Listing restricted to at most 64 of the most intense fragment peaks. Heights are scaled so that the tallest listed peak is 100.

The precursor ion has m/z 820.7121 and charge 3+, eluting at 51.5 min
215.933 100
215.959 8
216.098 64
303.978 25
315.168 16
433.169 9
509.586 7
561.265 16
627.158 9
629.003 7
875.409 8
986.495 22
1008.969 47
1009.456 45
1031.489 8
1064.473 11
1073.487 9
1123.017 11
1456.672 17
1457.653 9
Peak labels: 216.098: b2, 1008.969: y17²⁺, 986.495: y8, 1456.672: y12, 561.265: int PGDYK, 315.168: b3, 1123.017: y19²⁺, 1064.473: y18-H2O²⁺, 1073.487: y18²⁺
Assignment: SQVEPGDYKPEEDPEIFHSEK
Conf.: 0.90
Modified residues: none; Molecular formula: C108H158N26O40; Monoisotopic mass: 2459.1129 Da; Error: +0.7 ppm; Intensity explained: 47%; Bonds covered: 5 of 20; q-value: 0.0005; Residues the ladder does not order: S1-Q2, P5-K9, P10-D13, P14-K21

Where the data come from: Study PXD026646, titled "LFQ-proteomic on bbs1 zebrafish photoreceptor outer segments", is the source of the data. Organism(s): Danio rerio. Experimental condition: material: photoreceptor outer segments (retina); genotype: bbs1 knockout; time: adult, 5 months; extract: sucrose gradient enriched outer segments. Proteins were subjected to digestion with trypsin. Instrument and fragmentation method: Q Exactive HF, HCD.